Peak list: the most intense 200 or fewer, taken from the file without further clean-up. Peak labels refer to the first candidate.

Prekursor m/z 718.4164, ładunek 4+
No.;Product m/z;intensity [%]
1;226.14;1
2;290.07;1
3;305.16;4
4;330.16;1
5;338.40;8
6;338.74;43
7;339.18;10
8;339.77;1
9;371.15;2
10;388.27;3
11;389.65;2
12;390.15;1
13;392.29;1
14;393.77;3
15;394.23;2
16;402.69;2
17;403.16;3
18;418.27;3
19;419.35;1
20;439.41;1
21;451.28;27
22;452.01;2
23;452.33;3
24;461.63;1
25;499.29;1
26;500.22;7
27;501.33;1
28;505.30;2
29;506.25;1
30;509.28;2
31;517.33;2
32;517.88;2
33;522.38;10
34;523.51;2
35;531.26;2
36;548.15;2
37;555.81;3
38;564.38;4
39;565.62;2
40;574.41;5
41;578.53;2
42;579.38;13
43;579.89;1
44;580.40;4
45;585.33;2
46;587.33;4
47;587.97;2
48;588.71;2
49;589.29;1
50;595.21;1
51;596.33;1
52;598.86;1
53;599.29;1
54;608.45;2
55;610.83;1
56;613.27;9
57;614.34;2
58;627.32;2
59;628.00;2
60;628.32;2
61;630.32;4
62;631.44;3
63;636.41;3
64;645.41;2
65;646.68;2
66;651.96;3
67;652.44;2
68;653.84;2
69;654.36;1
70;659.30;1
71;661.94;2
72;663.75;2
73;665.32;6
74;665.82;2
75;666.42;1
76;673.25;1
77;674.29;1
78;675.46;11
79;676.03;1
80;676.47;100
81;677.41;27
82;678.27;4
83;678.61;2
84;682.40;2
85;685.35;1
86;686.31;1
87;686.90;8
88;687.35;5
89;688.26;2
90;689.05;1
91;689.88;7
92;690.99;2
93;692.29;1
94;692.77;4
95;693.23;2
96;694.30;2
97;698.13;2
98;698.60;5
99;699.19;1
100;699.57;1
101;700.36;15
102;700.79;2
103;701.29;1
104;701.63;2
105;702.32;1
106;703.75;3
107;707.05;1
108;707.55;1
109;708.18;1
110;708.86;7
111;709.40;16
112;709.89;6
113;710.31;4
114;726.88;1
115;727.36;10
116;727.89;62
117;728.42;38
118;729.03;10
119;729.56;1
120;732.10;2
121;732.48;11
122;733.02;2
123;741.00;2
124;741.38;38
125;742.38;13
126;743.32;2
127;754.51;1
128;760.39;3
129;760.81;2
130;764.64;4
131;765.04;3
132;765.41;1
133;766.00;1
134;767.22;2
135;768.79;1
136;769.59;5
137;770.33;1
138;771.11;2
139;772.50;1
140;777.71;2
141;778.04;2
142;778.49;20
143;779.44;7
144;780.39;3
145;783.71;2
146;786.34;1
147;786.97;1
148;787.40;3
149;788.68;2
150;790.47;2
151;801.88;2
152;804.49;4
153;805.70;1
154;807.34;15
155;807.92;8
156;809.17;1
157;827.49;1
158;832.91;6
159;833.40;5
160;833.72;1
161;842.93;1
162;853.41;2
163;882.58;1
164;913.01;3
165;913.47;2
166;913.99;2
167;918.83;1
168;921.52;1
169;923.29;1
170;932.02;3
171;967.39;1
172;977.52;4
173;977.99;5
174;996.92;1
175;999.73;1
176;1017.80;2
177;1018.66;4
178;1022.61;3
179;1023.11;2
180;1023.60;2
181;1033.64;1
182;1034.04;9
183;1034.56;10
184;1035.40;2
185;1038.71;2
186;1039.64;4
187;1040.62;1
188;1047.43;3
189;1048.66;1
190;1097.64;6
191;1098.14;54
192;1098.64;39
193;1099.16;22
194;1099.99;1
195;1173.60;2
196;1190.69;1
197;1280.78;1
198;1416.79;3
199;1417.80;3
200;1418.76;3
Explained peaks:
- 338.74: y4(2+)
- 451.28: y1
- 522.38: y2
- 523.51: y2 M+1
- 579.38: y3
- 665.32: b3
- 676.47: y4
- 677.41: y4 M+1
- 700.36: y10-17(2+) or y10-18(2+)
- 727.89: b7(2+)
- 778.49: b4
- 779.44: b4 M+1
- 804.49: y5
- 913.01: b10(2+)
- 977.52: b11(2+)
- 1022.61: b6
- 1034.56: b12(2+)
- 1098.14: b13(2+)
- 1416.79: y10
Peptide: [TMTpro]-SLC[Carbamidomethyl]IPFK[TMTpro]PLC[Carbamidomethyl]ELQPGAK[TMTpro] - high, 99%
Mods: a TMTpro tag on the N-terminus, carbamidomethylation on C3, a TMTpro tag on K7, carbamidomethylation on C10 and a TMTpro tag on K17
Molecular formula: C112[13C]21H219N25[15N]6O33S2
Monoisotopic mass: 2869.6380 Da
From protein: Bifunctional glutamate/proline--tRNA ligase (EPRS1, P07814)
Position in protein: 1478-1494
Species: Homo sapiens
Precursor neutral mass: 2869.636 Da

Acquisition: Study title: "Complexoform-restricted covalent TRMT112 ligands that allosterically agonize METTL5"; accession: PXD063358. Species sampled: Homo sapiens. Recorded for this sample: strain: Ramos; material: cells; extract: streptavidin enrichment of probe-labelled proteins (protein-directed ABPP); method: TMT multiplex, MS3, Orbitrap; multiplexed conditions: DMSO or competitors FWG-1A, FWG-1B, FWG-2A, FWG-2B (50 µM, 3 h) followed by alkyne probes FWG-3A, FWG-3B, FWG-4A, FWG-4B (10 µM, 1 h); fraction: 01. Digestion enzyme: trypsin. Fragmentation by CID. Fragments were measured at unit resolution, so match them within 0.5 m/z.